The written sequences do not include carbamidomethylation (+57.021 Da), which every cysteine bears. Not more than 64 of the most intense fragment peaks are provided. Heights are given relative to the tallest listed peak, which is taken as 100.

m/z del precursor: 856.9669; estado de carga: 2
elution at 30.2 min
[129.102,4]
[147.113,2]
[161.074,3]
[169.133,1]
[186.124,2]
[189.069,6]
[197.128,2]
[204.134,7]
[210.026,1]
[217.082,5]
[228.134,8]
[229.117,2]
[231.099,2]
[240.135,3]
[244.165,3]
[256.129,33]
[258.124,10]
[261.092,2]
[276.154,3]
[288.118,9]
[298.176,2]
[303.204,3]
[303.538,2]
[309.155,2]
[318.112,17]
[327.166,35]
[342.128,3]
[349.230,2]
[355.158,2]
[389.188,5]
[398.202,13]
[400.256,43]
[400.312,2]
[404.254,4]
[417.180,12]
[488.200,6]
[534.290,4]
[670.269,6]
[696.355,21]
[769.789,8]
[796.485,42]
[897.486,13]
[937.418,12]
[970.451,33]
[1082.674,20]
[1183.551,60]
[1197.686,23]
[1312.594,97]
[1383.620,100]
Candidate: GMEVVDTGKPLSVPVGK (99%)
Mods: none
Precursor mass error: +0.8 ppm
Intensity explained: 24%
Precursor neutral mass: 1711.919 Da
Order not fixed by the main ion series: G1-M2, D6-K9, P10-V13
Fragment matches: 147.113 y1, 204.134 y2, 303.204 y3, 400.256 y4, 796.485 y8, 1197.686 y12, 189.069 b2, 318.112 b3, 417.180 b4, 129.102 y1-18, 186.124 y2-18, 161.074 a2, 389.188 a4, 298.176 internal-PLS

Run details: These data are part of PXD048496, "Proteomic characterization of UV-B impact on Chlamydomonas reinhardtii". Source organism: Chlamydomonas reinhardtii. Cells disrupted with glass beads; membrane-enriched pellet solubilized in SDS/Laemmli, stacked in NuPAGE gel, in-gel trypsin digestion; nanoLC-MS/MS on a C18 column with 120-min gradient, Q Exactive HF, label-free. The sample: material: cells, membrane-enriched pellet; treatment: UV-B; time: 16 h; medium: High Salt Medium. Enzymatic digestion was performed using trypsin. Measured on Q Exactive HF.